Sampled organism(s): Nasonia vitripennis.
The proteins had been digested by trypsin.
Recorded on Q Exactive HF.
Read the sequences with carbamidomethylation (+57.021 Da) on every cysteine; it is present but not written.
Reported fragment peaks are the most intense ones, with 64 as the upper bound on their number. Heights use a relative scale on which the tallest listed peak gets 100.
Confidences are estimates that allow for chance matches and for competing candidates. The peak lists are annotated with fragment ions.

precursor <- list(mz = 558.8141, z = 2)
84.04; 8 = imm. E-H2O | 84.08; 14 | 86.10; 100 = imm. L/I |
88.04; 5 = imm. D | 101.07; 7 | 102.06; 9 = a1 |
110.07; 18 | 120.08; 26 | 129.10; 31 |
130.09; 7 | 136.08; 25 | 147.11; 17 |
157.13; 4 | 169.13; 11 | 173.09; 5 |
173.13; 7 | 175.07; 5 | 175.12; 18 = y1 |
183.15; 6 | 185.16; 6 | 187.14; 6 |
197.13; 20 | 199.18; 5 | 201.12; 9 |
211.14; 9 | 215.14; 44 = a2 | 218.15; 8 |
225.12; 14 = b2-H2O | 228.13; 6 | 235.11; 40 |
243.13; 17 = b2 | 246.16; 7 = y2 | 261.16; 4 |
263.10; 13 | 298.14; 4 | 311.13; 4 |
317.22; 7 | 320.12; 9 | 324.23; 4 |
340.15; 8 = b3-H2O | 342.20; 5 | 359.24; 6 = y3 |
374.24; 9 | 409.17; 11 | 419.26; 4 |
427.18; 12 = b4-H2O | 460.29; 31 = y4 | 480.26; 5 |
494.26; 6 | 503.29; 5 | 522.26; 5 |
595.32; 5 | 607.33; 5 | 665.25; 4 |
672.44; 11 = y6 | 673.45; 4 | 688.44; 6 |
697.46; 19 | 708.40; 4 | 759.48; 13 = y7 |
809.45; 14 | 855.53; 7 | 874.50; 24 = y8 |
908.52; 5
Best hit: ELDSLVTIAR
ID confidence: high, 99%
Mods: none
Chemical formula: C48H85N13O17
Calculated mass: 1115.6186 Da
Mass error: -4.5 ppm
Intensity explained: 41%
Backbone bonds with an ion: 7 of 9
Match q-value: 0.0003
Protein match: Galactokinase (100120082, A0A7M7G1E9)
Protein positions: 324-333
Organism: Nasonia vitripennis